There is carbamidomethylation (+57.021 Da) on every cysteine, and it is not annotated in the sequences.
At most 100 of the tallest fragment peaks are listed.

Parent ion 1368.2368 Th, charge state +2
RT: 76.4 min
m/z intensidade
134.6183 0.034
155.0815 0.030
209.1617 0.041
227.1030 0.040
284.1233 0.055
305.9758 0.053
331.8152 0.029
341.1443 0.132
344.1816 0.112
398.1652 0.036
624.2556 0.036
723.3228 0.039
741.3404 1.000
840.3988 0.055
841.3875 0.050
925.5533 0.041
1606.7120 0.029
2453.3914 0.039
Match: ITKLDQILLNGNNITMLVPGGEGPEV
Confidence: uncertain
Close rivals: none
Peak labels: int. PG at 155.0815, int. PE at 227.1030, int. EGP at 284.1233, int. PGGE at 341.1443, y3 at 344.1816, int. PGGEG at 398.1652, y8-H2O at 723.3228, y8 at 741.3404, y9 at 840.3988, b8 at 925.5533

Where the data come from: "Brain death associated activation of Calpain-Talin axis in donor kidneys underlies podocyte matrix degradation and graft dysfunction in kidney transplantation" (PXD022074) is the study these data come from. Sample organism: Homo sapiens. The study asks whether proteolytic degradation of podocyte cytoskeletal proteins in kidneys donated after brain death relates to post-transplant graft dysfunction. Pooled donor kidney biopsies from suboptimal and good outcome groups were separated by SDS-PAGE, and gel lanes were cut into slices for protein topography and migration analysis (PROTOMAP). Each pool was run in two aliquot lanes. Sample details: run type: fraction series; material: kidney cortex biopsy, pooled; fraction: gel slice 24. Cleaved with trypsin. The instrument in this experiment was Q Exactive HF.